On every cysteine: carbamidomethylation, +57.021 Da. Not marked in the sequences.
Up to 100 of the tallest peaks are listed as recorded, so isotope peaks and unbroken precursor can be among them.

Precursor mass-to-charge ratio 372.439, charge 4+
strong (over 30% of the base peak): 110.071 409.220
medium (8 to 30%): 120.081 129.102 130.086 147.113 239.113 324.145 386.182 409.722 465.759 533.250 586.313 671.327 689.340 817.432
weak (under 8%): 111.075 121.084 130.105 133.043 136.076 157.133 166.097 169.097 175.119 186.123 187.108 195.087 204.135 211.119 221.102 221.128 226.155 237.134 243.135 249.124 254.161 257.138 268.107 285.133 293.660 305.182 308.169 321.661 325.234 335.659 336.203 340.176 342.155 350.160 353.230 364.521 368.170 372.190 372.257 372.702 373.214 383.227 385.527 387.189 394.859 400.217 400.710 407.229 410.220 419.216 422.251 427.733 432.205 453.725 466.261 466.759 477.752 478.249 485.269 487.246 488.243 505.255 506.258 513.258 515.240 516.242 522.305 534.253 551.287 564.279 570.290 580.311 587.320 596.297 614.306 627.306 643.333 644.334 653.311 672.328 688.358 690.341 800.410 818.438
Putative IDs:
1. HTFFHPRVCTGK (99%)
Cleavages seen: 8 of 11
Precursor neutral mass: 1485.727 Da
Order taken from the database: H1-T2, P6-R7, V8-C9
Peak identities:
ion	m/z
imm. H	110.07
imm. H M+1	111.08
imm. F	120.08
imm. F M+1	121.08
y_1-H2O	129.10
y_1-NH3	130.09
y_1-H2O M+1	130.11
imm. C(cam)	133.04
y_1	147.11
y_2-H2O	186.12
y_2-NH3	187.11
y_2	204.14
a_2	211.12
b_2-H2O	221.10
int TF-CO	221.13
b_2	239.11
int TF	249.12
int PR	254.16
int FH-CO	257.14
int FH	285.13
y_3	305.18
b_5 2+	335.66
int PRV	353.23
b_3-H2O	368.17
b_3	386.18
b_3 M+1	387.19
b_9 3+	394.86
y_7-H2O 2+	400.22
y_7-NH3 2+	400.71
y_7 2+	409.22
y_7 2+ M+1	409.72
y_7 2+ M+2	410.22
int FFH	432.21
b_7-NH3 2+	453.73
y_8 2+	477.75
y_8 2+ M+1	478.25
a_4	505.26
a_4 M+1	506.26
int PRVC	513.26
b_4-H2O	515.24
b_4-H2O M+1	516.24
b_4	533.25
b_4 M+1	534.25
y_9 2+	551.29
y_5	564.28
int PRVCT	614.31
int PRVCTG	671.33
int PRVCTG M+1	672.33
y_7-NH3	800.41
y_7	817.43
y_7 M+1	818.44

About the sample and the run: Experimental condition: run type: standard. Fragmentation technique: HCD. These are synthetic peptides, not a digest.